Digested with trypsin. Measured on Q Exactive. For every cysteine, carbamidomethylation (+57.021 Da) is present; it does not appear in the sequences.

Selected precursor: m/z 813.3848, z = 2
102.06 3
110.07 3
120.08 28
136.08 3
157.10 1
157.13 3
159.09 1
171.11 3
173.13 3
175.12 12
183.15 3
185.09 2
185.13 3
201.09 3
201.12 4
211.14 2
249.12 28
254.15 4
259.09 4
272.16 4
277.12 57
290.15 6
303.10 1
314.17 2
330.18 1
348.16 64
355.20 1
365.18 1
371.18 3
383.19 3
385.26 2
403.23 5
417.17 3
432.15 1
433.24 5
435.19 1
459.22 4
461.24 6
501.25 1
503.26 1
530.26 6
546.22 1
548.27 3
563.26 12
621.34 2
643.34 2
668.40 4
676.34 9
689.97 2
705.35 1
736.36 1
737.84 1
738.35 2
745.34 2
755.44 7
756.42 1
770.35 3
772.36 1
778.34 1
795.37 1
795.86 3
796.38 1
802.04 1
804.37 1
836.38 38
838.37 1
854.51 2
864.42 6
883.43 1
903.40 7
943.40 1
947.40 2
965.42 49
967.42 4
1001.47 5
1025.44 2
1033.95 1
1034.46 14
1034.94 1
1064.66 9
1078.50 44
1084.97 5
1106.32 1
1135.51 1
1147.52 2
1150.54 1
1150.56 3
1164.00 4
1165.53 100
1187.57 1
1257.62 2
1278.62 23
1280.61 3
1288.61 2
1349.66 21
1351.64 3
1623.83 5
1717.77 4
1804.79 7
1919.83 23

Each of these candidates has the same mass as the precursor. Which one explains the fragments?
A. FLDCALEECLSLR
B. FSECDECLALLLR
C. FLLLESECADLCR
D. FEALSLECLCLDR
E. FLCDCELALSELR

Answer: D
Per candidate, the matched b and y ions number 1 for A, 1 for B, 2 for C, 15 for D and 1 for E.

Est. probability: 99%
Annotation: 102.06 is imm E, 120.08 is imm F, 157.13 is internal AL-28, 173.13 is internal LS-28, 175.12 is y1, 185.13 is internal AL, 201.09 is internal EA, 201.12 is internal LS, 249.12 is a2, 254.15 is internal ALS-18, 272.16 is internal ALS, 277.12 is b2, 290.15 is y2, 314.17 is internal EAL, 348.16 is b3, 403.23 is y3, 433.24 is a4, 461.24 is b4, 530.26 is b5-18, 548.27 is b5, 563.26 is y4, 643.34 is b6-18, 676.34 is y5, 836.38 is y6, 965.42 is y7, 1078.50 is y8, 1147.52 is y9-18, 1165.53 is y9, 1278.62 is y10, 1349.66 is y11